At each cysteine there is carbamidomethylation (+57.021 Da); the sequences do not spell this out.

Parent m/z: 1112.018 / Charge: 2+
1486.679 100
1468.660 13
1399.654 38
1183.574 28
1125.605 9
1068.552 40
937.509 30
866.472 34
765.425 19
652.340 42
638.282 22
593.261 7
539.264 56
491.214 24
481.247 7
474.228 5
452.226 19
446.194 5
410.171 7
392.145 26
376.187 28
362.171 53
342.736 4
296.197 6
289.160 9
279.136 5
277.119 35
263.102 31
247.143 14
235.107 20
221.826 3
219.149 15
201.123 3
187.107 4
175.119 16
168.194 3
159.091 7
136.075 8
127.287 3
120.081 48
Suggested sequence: VFDFEVSSEDMATLLSYNR
Match confidence: 98%
Alternatives: none
Calculated monoisotopic mass: 2222.0201 Da | Matched intensity: 92% | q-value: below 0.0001 | Species: Mus musculus | Neutral mass: 2222.021 Da | Residues whose order the peaks leave open: V1-F2, F4-E5, S8-E9
Fragment assignments: 120.081 -> immonium F; 136.075 -> immonium Y; 175.119 -> y1; 187.107 -> int. VS; 201.123 -> int. LS; 219.149 -> a2; 235.107 -> int. FD-CO; 247.143 -> b2; 263.102 -> int. FD; 277.119 -> int. FE; 289.160 -> y2; 362.171 -> b3; 376.187 -> int. FEV; 392.145 -> int. DFE; 410.171 -> int. FDF; 452.226 -> y3; 491.214 -> int. DFEV; 539.264 -> y4; 638.282 -> b5; 652.340 -> y5; 765.425 -> y6; 866.472 -> y7; 937.509 -> y8; 1068.552 -> y9; 1183.574 -> y10; 1399.654 -> y12; 1468.660 -> y13-H2O; 1486.679 -> y13

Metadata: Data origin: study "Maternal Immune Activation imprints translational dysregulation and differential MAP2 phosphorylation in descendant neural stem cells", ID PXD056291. The biological source of the sample is Mus musculus. Neural stem cells were derived from mouse fetuses of dams treated with Poly I:C (maternal immune stimulation) or saline. Cells were compared as undifferentiated NSCs and after 7 days of differentiation by proteomics and phosphoproteomics, to find protein and phosphorylation changes, notably in MAP proteins. The sample: material: neural stem cell line from fetal forebrain. The peptides result from digestion with trypsin. The spectra were recorded on Q Exactive.